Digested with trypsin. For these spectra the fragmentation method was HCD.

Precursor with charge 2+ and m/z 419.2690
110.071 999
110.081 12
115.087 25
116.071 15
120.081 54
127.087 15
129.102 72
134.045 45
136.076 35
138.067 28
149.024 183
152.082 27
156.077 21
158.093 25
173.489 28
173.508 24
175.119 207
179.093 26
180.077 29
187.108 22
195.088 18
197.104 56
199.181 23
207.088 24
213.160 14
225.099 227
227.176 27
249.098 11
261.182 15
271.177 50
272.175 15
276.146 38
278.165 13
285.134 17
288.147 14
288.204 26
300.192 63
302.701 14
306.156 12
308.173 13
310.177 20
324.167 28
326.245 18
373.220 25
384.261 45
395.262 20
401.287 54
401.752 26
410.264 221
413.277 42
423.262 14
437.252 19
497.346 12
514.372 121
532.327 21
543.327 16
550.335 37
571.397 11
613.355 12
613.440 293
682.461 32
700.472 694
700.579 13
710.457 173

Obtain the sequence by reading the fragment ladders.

Precursor m/z 419.2690, charge 2+, neutral mass 836.523 Da.

We read the y series from the C-terminus, starting from water plus a proton (19.018):
y1 175.119: +156.101 = R
y2 288.204: +113.085 = L/I
y3 401.287: +113.083 = L/I
y4 514.372: +113.085 = L/I
y5 613.440: +99.068 = V
y6 700.472: +87.032 = S
What is left from the last y ion to MH+: 137.06 = H

The b ions, taken from the N-terminus, build up from a proton (1.007):
b2 225.099: +224.092 = perhaps H + S (order unknown)
b3 324.167: +99.068 = V
b4 437.252: +113.085 = L/I
b5 550.335: +113.083 = L/I
Step from the last b ion to MH+ less water: 269.19 = perhaps L/I + R (order unknown)

For the matched peptide, HSVILIR, the calculated mass is 836.523 Da. The steps do not tell L from I, so the letters chosen there are not shown by the ladders.

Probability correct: 99%
Fragment matches: H immonium at 110.071; y6 at 700.472; y5 at 613.440; b2 at 225.099; prec-18^2 at 410.264; y1 at 175.119; y4 at 514.372; int SVI at 300.192; a2 at 197.104; y3 at 401.287; y2-17 at 271.177; y3-17 at 384.261; int SVIL at 413.277; b5 at 550.335; y6-18 at 682.461; b3 at 324.167; int IL at 227.176; y2 at 288.204; y1-17 at 158.093; b2-18 at 207.088; int IL-28 at 199.181; int SV at 187.108; b5-18 at 532.327; b4 at 437.252; int VIL at 326.245; int VI at 213.160; b3-18 at 306.156; y4-17 at 497.346